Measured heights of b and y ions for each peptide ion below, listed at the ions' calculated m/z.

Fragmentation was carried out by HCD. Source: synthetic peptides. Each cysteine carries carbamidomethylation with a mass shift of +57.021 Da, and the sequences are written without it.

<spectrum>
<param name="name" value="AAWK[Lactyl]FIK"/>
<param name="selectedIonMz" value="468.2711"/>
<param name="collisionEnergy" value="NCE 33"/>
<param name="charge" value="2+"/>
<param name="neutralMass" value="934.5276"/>
<masses>607.381 793.461 407.265 147.113 143.081 864.498 260.197 397.234 529.277 329.161 676.345 432.753</masses>
<heights>1.00 0.91 0.56 0.47 0.33 0.25 0.25 0.18 0.08 0.04 0.03 0.03</heights>
<label>"y4" "y5" "y3" "y1" "b2" "y6" "y2" "y5^2+" "b4" "b3" "b5" "y6^2+"</label>
</spectrum>

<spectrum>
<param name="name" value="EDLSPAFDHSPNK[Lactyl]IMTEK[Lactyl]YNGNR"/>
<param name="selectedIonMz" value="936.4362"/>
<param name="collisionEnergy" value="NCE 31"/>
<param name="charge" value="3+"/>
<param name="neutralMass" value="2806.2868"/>
<masses>245.077 358.161 175.119 1184.536 1053.496 966.965 623.290 613.283 1225.574 952.448 823.406 550.238 875.378 755.844 1708.832 1196.522 312.148 346.183 1297.620 1795.864 1174.541 1182.058 760.351</masses>
<heights>1.00 0.96 0.87 0.86 0.64 0.46 0.37 0.36 0.34 0.33 0.27 0.20 0.19 0.19 0.18 0.16 0.15 0.15 0.15 0.14 0.13 0.13 0.09</heights>
<label>"b2" "b3" "y1" "y9" "y8" "y15^2+" "y5" "b6" "y20^2+" "y7" "y6" "b10^2+" "b8" "b13^2+" "y13" "b11" "y5^2+" "y3" "y10" "y14" "b19^2+" "y19^2+" "b7"</label>
</spectrum>

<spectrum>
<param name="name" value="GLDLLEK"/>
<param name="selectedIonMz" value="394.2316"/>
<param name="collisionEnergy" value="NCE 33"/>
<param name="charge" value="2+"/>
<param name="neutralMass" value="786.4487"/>
<masses>617.350 276.155 147.113 389.239 171.113 502.324 286.140 399.224</masses>
<heights>1.00 0.78 0.64 0.63 0.53 0.31 0.24 0.04</heights>
<label>"y5" "y2" "y1" "y3" "b2" "y4" "b3" "b4"</label>
</spectrum>

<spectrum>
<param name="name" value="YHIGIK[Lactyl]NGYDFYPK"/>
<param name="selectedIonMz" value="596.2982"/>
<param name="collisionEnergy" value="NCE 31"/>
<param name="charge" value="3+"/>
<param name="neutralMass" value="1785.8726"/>
<masses>244.166 301.130 584.319 147.113 414.214 471.235 669.324 1003.452 554.297 889.409 407.229 784.435 832.388 478.253 743.882 955.500 687.340 1543.722 812.412 1380.658 392.721</masses>
<heights>1.00 0.54 0.44 0.26 0.26 0.22 0.21 0.21 0.20 0.20 0.17 0.13 0.11 0.09 0.04 0.03 0.03 0.02 0.01 0.01 0.01</heights>
<label>"y2" "b2" "b5" "y1" "b3" "b4" "y5" "y8" "y4" "y7" "y3" "b6" "y6" "b8^2+" "y12^2+" "b8" "y11^2+" "b12" "y13^2+" "b11" "b6^2+"</label>
</spectrum>

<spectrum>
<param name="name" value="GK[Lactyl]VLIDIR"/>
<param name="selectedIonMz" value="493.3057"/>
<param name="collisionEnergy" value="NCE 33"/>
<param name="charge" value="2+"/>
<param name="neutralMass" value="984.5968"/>
<masses>288.203 728.466 258.145 629.398 357.213 516.314 175.119 403.230 470.297 698.408 583.381 315.203</masses>
<heights>1.00 0.86 0.72 0.59 0.19 0.15 0.12 0.09 0.02 0.01 0.01 0.01</heights>
<label>"y2" "y6" "b2" "y5" "b3" "y4" "y1" "y3" "b4" "b6" "b5" "y5^2+"</label>
</spectrum>

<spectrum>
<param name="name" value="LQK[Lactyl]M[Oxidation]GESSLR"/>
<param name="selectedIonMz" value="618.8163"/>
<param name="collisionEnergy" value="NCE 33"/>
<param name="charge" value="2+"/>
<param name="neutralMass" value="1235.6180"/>
<masses>648.331 795.367 375.235 175.119 462.267 498.245 995.483 591.310 288.203 589.301 242.150</masses>
<heights>1.00 0.90 0.59 0.55 0.34 0.31 0.12 0.09 0.06 0.06 0.05</heights>
<label>"y6" "y7" "y3" "y1" "y4" "y8^2+" "y8" "y5" "y2" "b4" "b2"</label>
</spectrum>